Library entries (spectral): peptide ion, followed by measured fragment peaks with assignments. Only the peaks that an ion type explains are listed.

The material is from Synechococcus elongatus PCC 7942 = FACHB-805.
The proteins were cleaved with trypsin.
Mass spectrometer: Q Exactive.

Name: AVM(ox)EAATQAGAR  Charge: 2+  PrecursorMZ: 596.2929
101.071[5%] (imm. Q)
112.087[5%] (imm. R-NH3)
143.118[75%] (a2)
158.092[8%] (y1-NH3)
171.113[55%] (b2)
175.119[28%] (y1)
230.113[7%] (int(TQ))
246.156[5%] (y2)
247.111[7%] (int(VM(ox)))
249.090[19%] (int(M(ox)E-CO))
254.150[12%] (b3-CH4SO)
259.074[21%] (int(M(ox)E-H2O))
277.085[48%] (int(M(ox)E))
286.151[4%] (y3-NH3)
301.151[5%] (int(ATQ))
303.177[17%] (y3)
318.148[33%] (b3)
330.111[6%] (int(M(ox)EA-H2O))
348.122[28%] (int(M(ox)EA))
357.187[7%] (y4-NH3)
374.214[20%] (y4)
419.159[7%] (int(M(ox)EAA))
447.190[7%] (b4)
454.229[6%] (b5-CH4SO)
485.246[6%] (y5-NH3)
502.272[26%] (y5)
518.227[4%] (b5)
564.292[4%] (p-CH4SO²⁺)
603.320[54%] (y6)
656.344[6%] (y7-H2O)
674.357[100%] (y7)
727.382[4%] (y8-H2O)
745.394[89%] (y8)
856.426[14%] (y9-H2O)
874.436[78%] (y9)
957.474[32%] (y10-CH4SO)
1021.472[11%] (y10)
How sure: confident

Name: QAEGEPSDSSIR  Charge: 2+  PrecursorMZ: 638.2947
101.071[8%] (a1)
102.055[34%] (imm. E)
112.087[5%] (imm. R-NH3)
157.097[4%] (int(PS-CO))
158.092[15%] (y1-NH3)
159.076[4%] (int(EG-CO))
167.082[4%] (int(PS-H2O))
169.061[9%] (int(EG-H2O))
172.108[27%] (a2)
175.119[40%] (y1)
182.092[33%] (b2-H2O)
183.076[22%] (b2-NH3)
185.092[4%] (int(PS))
187.071[53%] (int(EG))
200.103[14%] (b2)
201.087[2%] (int(AE))
258.108[4%] (int(AEG))
271.177[4%] (y2-NH3)
282.108[2%] (int(PSD-H2O))
284.124[5%] (int(GEP))
300.119[5%] (int(PSD))
311.135[10%] (b3-H2O)
312.119[18%] (b3-NH3)
329.145[9%] (b3)
368.157[5%] (b4-H2O)
369.141[9%] (b4-NH3)
375.235[4%] (y3)
381.193[18%] (y7²⁺)
462.267[42%] (y4)
497.199[13%] (b5-H2O)
577.296[6%] (y5)
629.288[20%] (p-H2O²⁺)
646.319[4%] (y6-H2O)
664.326[16%] (y6)
743.366[7%] (y7-H2O)
744.357[5%] (y7-NH3)
761.378[100%] (y7)
890.421[5%] (y8)
947.441[23%] (y9)
1058.472[4%] (y10-H2O)
1076.486[23%] (y10)
1147.519[3%] (y11)
1148.524[4%] (y11 M+1)
How sure: confident

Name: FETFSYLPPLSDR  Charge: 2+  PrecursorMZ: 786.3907
120.081[59%] (imm. F)
136.076[11%] (imm. Y)
175.119[31%] (y1)
183.149[2%] (int(LP-CO))
201.123[1%] (int(LS))
211.144[4%] (int(LP))
213.087[4%] (int(ET-H2O))
217.097[3%] (int(FS-H2O))
223.107[4%] (int(SY-CO))
231.097[2%] (int(ET))
235.108[4%] (int(FS))
249.123[33%] (a2)
251.102[4%] (int(SY))
273.120[3%] (y2-NH3)
277.118[33%] (b2)
290.146[2%] (y2)
308.196[4%] (int(LPP))
318.145[9%] (int(TFS-H2O))
336.155[4%] (int(TFS))
342.687[3%] (y6²⁺)
360.155[19%] (b3-H2O)
364.186[4%] (int(SYL))
377.178[4%] (y3)
378.165[10%] (b3)
380.161[6%] (int(FSY-H2O))
398.170[3%] (int(FSY))
510.255[6%] (int(PPLSD))
587.314[10%] (y5)
666.356[6%] (y6-H2O)
667.341[12%] (y6-NH3)
684.367[100%] (y6)
797.449[22%] (y7)
960.514[18%] (y8)
1047.546[24%] (y9)
1194.617[10%] (y10)
1295.665[8%] (y11)
How sure: confident

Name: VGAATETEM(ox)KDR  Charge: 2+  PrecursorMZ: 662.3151
129.066[24%] (int(GA))
129.102[25%] (a2)
155.081[19%] (int(AT-H2O))
157.097[100%] (b2)
173.092[9%] (int(AT))
175.119[56%] (y1)
200.103[14%] (int(GAA))
228.134[87%] (b3)
290.146[17%] (y2)
382.207[9%] (b5-H2O)
501.276[17%] (y4-CH4SO)
513.230[20%] (y8²⁺)
575.264[9%] (b11²⁺)
630.318[28%] (y5-CH4SO)
731.371[34%] (y6-CH4SO)
795.364[24%] (y6)
860.410[33%] (y7-CH4SO)
924.406[21%] (y7)
961.457[53%] (y8-CH4SO)
1025.455[26%] (y8)
1032.495[26%] (y9-CH4SO)
1160.548[18%] (y11-CH4SO)
How sure: confident

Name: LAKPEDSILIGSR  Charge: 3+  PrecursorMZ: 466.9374
102.055[4%] (imm. E)
112.087[9%] (imm. R-NH3)
143.118[5%] (int(IG-CO))
145.061[3%] (int(GS))
157.133[9%] (a2)
158.092[27%] (y1-NH3)
171.113[7%] (int(IG))
173.128[14%] (int(SI-CO))
175.119[51%] (y1)
185.128[7%] (b2)
199.108[9%] (int(PE-CO))
199.180[27%] (int(IL-CO))
200.139[5%] (int(AK))
201.123[11%] (int(SI))
226.155[5%] (int(KP))
227.103[13%] (int(PE))
227.175[6%] (int(IL))
245.124[10%] (y2-NH3)
262.150[7%] (y2)
301.161[5%] (y3-H2O)
302.146[20%] (y3-NH3)
319.172[93%] (y3)
342.129[23%] (int(PED))
362.187[3%] (b7-H2O²⁺)
414.244[2%] (y4-H2O)
415.229[9%] (y4-NH3)
429.161[21%] (int(PEDS))
432.256[100%] (y4)
528.312[3%] (y5-NH3)
542.245[7%] (int(PEDSI))
545.340[82%] (y5)
654.346[5%] (b6)
655.331[3%] (int(PEDSIL))
658.422[4%] (y6)
723.365[7%] (b7-H2O)
741.377[25%] (b7)
745.455[3%] (y7)
836.452[5%] (b8-H2O)
854.459[15%] (b8)
How sure: confident